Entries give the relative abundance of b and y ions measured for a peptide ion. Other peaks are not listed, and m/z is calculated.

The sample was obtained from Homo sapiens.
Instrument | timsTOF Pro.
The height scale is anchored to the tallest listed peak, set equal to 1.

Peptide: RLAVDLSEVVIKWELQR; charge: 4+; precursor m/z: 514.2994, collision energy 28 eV
1071.6310 0.15 [y8]
983.5520 0.18 [b9]
972.5625 0.12 [y7]
884.4836 0.33 [b8]
859.4785 0.33 [y6]
755.4410 0.22 [b7]
731.3835 0.22 [y5]
693.8906 0.32 [y11^2]
668.4090 0.53 [b6]
650.3746 0.27 [y10^2]
585.8533 0.28 [y9^2]
555.3250 1.00 [b5]
545.3042 0.32 [y4]
536.3191 0.47 [y8^2]
440.2980 0.26 [b4]
430.2429 0.46 [y6^2]
416.2616 0.37 [y3]
378.2242 0.15 [b7^2]
341.2296 0.27 [b3]

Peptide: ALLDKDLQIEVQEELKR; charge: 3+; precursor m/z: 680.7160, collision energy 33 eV
1238.6991 0.27 [b11]
1143.6368 0.07 [y9]
1030.5527 0.51 [y8]
1010.5881 0.48 [b9]
928.5098 0.39 [y15^2]
901.5101 1.00 [y7]
897.5040 0.58 [b8]
871.9678 0.55 [y14^2]
802.4418 0.38 [y6]
769.4454 0.31 [b7]
750.4069 0.58 [y12^2]
674.3832 0.47 [y5]
656.3614 0.34 [b6]
636.3513 0.51 [y10^2]
545.3406 0.32 [y4]
541.3344 0.41 [b5]
515.7800 0.71 [y8^2]
451.2587 0.34 [y7^2]
413.2395 0.39 [b4]
401.7245 0.61 [y6^2]
303.2139 0.06 [y2]

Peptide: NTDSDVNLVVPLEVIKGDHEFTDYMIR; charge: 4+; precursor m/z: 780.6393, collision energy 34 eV
1511.6947 0.04 [y12]
1383.5997 0.24 [y11]
1326.5784 0.08 [y10]
1211.5514 0.21 [y9]
1131.0853 0.24 [y19^2]
1081.5511 0.16 [y18^2]
1074.4924 0.15 [y8]
1057.5160 0.07 [b10]
1032.0170 1.00 [y17^2]
1023.5287 0.23 [b19^2]
983.4906 0.69 [y16^2]
958.4476 0.21 [b9]
954.9993 0.23 [b18^2]
945.4499 0.14 [y7]
926.9485 0.27 [y15^2]
862.4272 0.34 [y14^2]
859.3792 0.53 [b8]
812.8931 0.28 [y13^2]
798.3815 0.20 [y6]
756.3510 0.31 [y12^2]
746.2952 0.23 [b7]
697.3338 0.23 [y5]
632.2522 0.18 [b6]
606.2793 0.32 [y9^2]
582.3068 0.86 [y4]
537.7499 0.38 [y8^2]
533.1838 0.29 [b5]
418.1569 0.65 [b4]
331.1248 0.35 [b3]
288.2030 0.20 [y2]

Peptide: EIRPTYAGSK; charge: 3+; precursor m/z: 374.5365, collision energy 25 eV
626.3144 0.26 [y6]
597.3355 0.66 [b5]
525.2667 0.55 [y5]
496.2878 0.60 [b4]
444.7323 1.00 [b8^2]
362.2034 0.60 [y4]
362.1872 0.34 [y7^2]
291.1663 0.43 [y3]
243.1339 0.44 [b2]

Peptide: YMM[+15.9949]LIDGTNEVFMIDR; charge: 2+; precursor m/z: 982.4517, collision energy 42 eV
1522.7570 0.34 [y13]
1409.6730 0.72 [y12]
1296.5889 0.55 [y11]
1181.5619 0.39 [y10]
1023.4928 0.38 [y8]
941.4107 0.23 [b8]
840.3630 0.40 [b7]
780.4073 0.74 [y6]
681.3389 0.35 [y5]
668.3146 0.73 [b5]
555.2305 0.69 [b4]
534.2704 0.17 [y4]
442.1465 1.00 [b3]
403.2299 0.74 [y3]
295.1111 0.41 [b2]
290.1459 0.59 [y2]

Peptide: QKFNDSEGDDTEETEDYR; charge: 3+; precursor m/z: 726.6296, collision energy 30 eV
906.3952 0.44 [b8]
812.3421 0.24 [y6]
683.2995 0.49 [y5]
633.2991 0.37 [b5]
338.1823 1.00 [y2]

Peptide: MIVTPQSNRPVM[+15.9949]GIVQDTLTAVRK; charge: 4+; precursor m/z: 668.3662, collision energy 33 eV
1113.6047 0.25 [y20^2]
1099.5691 0.19 [b20^2]
1031.5844 0.30 [y9]
1001.0491 0.25 [y18^2]
903.5258 0.53 [y8]
871.4342 0.08 [b8]
788.4988 1.00 [y7]
687.4512 0.11 [y6]
574.3671 0.39 [y5]
565.8300 0.42 [y10^2]
516.2958 0.38 [y9^2]
473.3195 0.36 [y4]
445.2479 0.27 [b4]
344.2002 0.43 [b3]
245.1318 0.41 [b2]

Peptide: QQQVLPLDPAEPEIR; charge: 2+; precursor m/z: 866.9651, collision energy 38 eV
1348.7471 0.60 [y12]
1249.6787 0.41 [y11]
1136.5946 0.11 [y10]
926.4578 0.23 [y8]
811.4308 1.00 [y7]
694.3882 0.52 [b6]
643.3409 0.23 [y5]
597.3355 0.72 [b5]
514.2984 0.47 [y4]
484.2514 0.65 [b4]
385.1830 0.65 [b3]